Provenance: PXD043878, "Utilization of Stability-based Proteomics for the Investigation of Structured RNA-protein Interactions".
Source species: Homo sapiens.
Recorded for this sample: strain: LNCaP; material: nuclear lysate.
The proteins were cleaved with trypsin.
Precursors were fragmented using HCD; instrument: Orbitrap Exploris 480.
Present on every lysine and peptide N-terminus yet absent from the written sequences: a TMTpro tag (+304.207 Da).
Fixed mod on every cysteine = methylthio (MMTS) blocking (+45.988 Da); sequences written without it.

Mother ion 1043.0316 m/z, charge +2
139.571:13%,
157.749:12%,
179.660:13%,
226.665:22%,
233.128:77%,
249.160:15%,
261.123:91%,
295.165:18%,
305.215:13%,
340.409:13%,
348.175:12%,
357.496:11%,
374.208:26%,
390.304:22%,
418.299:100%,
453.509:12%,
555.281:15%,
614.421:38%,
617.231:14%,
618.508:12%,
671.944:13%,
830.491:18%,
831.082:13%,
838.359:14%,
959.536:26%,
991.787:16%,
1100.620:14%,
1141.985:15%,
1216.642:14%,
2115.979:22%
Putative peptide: IPVTDEEQTNVPYIY [near certain, 99%]
Mods: only the fixed ones
Elemental formula: C89[13C]7H146N18[15N]2O31
Calculated mass: 2084.0638 Da
Precursor error: -7.3 ppm
Source protein: Thioredoxin reductase 1, cytoplasmic (TXNRD1, Q16881)
Protein positions: 466-480
Termini: one end was not made by the enzyme
Order taken from the database: P2-V3, T4-D5, E7-Q8, T9-V11, P12-Y13, I14-Y15
Peaks accounted for: 295.165 y2; 555.281 y4; 418.299 b1; 614.421 b3; 830.491 b5; 959.536 b6; 1216.642 b8; 390.304 a1; 374.208 internal PYI; 305.215 whole tag